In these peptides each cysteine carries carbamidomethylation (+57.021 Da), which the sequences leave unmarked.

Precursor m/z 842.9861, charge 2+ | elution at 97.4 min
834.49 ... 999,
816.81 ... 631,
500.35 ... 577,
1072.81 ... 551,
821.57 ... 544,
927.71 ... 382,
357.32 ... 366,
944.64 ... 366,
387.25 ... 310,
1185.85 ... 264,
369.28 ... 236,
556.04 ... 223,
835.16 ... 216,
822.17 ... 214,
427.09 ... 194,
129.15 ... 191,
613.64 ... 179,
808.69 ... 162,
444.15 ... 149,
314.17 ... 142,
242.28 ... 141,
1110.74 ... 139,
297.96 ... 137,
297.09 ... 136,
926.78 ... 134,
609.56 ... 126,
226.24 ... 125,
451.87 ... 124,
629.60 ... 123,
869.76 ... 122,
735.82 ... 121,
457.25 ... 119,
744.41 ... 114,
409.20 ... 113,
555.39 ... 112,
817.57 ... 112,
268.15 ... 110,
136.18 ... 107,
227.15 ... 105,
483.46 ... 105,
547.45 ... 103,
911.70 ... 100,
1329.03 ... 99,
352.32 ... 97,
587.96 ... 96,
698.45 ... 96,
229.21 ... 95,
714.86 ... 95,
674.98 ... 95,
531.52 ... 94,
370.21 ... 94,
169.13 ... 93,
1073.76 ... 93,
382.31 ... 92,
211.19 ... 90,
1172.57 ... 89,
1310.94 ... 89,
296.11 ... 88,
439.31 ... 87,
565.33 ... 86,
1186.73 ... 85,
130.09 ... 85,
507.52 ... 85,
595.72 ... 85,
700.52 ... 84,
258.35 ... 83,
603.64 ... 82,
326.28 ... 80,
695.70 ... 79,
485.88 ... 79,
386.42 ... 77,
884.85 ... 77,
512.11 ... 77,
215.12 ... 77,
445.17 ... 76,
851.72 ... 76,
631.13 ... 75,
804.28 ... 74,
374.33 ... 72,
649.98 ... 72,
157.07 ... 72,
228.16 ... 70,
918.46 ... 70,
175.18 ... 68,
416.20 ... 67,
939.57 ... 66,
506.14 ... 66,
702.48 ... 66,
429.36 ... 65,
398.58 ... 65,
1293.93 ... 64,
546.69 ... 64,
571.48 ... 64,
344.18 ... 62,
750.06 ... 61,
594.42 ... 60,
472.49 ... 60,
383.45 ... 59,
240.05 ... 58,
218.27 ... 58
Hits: {"(carb)-LTELLKQPQFSPLK": "medium, 65%"}
Precursor neutral mass: 1683.958 Da
Annotated peaks: 357.32 y(3), 816.81 y(7), 944.64 y(8), 1072.81 y(9), 1185.85 y(10), 649.98 y(11)++, 157.07 b(1), 258.35 b(2), 387.25 b(3), 500.35 b(4), 869.76 b(7), 242.28 y(2)-H2O, 702.48 y(6)-NH3, 369.28 b(3)-H2O, 851.72 b(7)-H2O, 472.49 a(4), 129.15 a(1) or y(1)-H2O, 1073.76 y(9) M+1, 1186.73 y(10) M+1

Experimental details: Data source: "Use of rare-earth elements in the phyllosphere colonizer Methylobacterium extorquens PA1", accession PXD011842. This one is from Methylorubrum extorquens PA1. The sample: strain: PA1; material: bacterial cells. Digestion enzyme: trypsin. How were the spectra acquired? On Orbitrap Fusion, using HCD. Low-resolution MS/MS; allow 0.5 m/z on fragment masses.